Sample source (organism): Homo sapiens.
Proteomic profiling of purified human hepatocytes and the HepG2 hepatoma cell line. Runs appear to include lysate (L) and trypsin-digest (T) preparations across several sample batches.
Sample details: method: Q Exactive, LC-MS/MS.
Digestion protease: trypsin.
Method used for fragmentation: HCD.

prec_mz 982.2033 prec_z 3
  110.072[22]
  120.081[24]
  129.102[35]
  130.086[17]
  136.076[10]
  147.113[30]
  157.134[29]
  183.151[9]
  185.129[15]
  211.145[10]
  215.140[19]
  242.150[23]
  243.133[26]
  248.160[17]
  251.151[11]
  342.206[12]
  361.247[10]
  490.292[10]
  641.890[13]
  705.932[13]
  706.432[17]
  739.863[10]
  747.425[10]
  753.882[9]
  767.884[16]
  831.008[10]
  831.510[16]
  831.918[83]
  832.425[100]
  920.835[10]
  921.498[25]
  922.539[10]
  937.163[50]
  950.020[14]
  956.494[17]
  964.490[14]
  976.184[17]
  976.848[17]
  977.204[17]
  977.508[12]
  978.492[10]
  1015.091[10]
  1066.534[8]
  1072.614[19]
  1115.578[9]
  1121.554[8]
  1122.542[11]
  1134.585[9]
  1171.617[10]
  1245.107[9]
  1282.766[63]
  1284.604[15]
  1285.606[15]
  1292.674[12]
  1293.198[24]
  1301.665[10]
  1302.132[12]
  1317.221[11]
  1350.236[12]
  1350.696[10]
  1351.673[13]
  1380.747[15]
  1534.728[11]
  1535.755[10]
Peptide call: ALGATDC(cam)LNPRDLHKPIQEVIIELTK, 90%
Calculated monoisotopic mass: 2943.5852 Da
Error: +1.0 ppm
Cleavages seen: 12 of 25
Measured neutral mass: 2943.588 Da
Ions assigned:
  147.113 y1+ +K
  248.160 y2+ +T
  361.247 y3+ +L
  490.292 y4+ +E
  1072.614 y9+
  1282.766 y11+ +PI
  641.890 y11++
  705.932 y12++ +K
  831.008 y14++ +LH
  1015.091 y17++ +PRD
  1380.747 y24++
  920.835 y24+++
  185.129 b2+ +AL
  242.150 b3+ +G
  1284.604 b12+
  1534.728 b14+ +LH
  767.884 b14++
  831.918 b15++ +K
  1171.617 b21++
  1292.674 b23++ +IE
  129.102 y1-H2O+
  130.086 y1-NH3+
  157.134 a2+
  976.184 p-H2O+++
  183.151 internal-PI-CO
  211.145 internal-PI
  215.140 internal-LT
  243.133 internal-IE
  251.151 internal-LH
  342.206 internal-EVI
  747.425 internal-PRDLHK
  110.072 imm. H
  706.432 y12++ isotope
  831.510 y14++ isotope
  832.425 b15++ isotope
  1285.606 b12+ isotope